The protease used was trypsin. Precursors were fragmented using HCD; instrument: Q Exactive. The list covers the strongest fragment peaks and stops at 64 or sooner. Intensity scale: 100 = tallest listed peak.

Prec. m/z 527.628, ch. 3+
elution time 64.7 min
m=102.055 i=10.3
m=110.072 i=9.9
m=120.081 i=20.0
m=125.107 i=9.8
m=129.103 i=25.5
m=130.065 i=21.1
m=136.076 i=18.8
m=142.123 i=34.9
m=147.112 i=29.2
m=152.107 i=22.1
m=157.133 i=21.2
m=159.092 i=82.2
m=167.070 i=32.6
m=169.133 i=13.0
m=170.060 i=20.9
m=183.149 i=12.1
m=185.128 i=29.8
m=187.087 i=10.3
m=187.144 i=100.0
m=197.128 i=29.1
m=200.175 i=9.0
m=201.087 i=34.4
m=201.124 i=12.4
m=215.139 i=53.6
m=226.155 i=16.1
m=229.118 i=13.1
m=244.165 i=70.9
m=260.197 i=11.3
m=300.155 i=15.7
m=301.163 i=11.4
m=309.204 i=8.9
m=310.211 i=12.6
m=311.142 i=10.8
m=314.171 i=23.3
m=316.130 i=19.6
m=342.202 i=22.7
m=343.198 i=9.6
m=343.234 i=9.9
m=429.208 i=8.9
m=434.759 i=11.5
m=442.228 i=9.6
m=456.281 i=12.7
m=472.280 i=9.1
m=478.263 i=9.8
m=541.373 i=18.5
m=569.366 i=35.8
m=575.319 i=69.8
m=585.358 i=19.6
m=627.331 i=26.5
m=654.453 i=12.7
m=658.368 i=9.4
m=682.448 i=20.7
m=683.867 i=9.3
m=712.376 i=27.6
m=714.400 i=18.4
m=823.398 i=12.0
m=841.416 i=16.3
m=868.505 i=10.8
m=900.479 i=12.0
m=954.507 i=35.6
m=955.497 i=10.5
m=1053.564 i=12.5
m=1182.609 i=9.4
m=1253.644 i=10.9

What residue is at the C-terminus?
K (lysine).

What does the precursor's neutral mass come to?
Computed: 1579.862 Da. Method: (m/z − 1.00728) × 3.

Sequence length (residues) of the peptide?
13 residues in total.

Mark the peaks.
* 102.055 = immonium E
* 110.072 = immonium H
* 129.103 = y1-H2O
* 147.112 = y1
* 157.133 = LA-CO internal
* 159.092 = immonium W
* 185.128 = LA internal
* 187.144 = a2
* 197.128 = b2-H2O
* 201.087 = AE internal
* 201.124 = EV-CO internal
* 215.139 = b2
* 229.118 = EV internal
* 260.197 = y2
* 300.155 = AEV internal
* 310.211 = b3-H2O
* 314.171 = LAE internal
* 316.130 = PW[Dioxidation] internal
* 342.202 = EVL internal
* 478.263 = y3
* 575.319 = y4
* 627.331 = y10^2
* 683.867 = y11^2
* 712.376 = y5
* 823.398 = y6-H2O
* 841.416 = y6
* 954.507 = y7
* 1053.564 = y8
* 1182.609 = y9
* 1253.644 = y10

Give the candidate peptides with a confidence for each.
LTLAEVLEHPW[Dioxidation]IK
How sure: fairly high, 90%

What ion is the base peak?
You are looking at a2 at m/z 187.144, which corresponds to the first 2 residues (LT), charge 1+, minus CO.

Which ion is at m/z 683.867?
m/z 683.867: y11^2, the last 11 residues (LAEVLEHPWIK), charge 2+.

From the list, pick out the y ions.
y1, y2, y3, y4, y5, y6, y7, y8, y9, y10 and y11.